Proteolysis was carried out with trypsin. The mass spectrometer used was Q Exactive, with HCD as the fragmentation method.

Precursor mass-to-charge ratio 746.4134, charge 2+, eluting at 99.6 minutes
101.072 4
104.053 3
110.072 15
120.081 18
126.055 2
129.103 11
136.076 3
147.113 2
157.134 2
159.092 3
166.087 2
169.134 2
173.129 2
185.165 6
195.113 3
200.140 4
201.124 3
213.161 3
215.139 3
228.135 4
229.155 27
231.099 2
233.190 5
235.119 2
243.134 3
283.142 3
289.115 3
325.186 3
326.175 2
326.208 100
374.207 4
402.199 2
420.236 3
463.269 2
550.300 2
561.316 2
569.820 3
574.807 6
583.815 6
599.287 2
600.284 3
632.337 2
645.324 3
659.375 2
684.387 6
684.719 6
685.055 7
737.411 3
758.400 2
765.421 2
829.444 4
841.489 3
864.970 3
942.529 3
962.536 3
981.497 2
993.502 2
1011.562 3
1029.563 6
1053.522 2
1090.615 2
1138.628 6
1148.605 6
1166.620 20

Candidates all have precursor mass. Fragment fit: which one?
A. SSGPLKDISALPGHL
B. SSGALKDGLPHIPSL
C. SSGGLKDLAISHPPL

C, which is SSGGLKDLAISHPPL. b and y ion matches: 3 for A, 2 for B and 16 for C.

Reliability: 0.99
Peak labels: [(229.155, "y2 +PL"), (326.208, "y3 +P"), (463.269, "y4 +H"), (550.300, "y5 +S"), (962.536, "y9"), (659.375, "y13^2"), (289.115, "b4"), (402.199, "b5 +L"), (645.324, "b7 +KD"), (758.400, "b8 +L"), (829.444, "b9 +A"), (942.529, "b10 +I"), (1029.563, "b11 +S"), (1166.620, "b12 +H"), (583.815, "b12^2"), (632.337, "b13^2 +P"), (1011.562, "b11-H2O"), (1148.605, "b12-H2O"), (574.807, "b12-H2O^2"), (374.207, "a5"), (1138.628, "a12"), (737.411, "precursor-H2O^2"), (173.129, "int IS-CO"), (195.113, "int PP"), (201.124, "int IS"), (228.135, "int GGL"), (235.119, "int HP"), (110.072, "imm(H)")]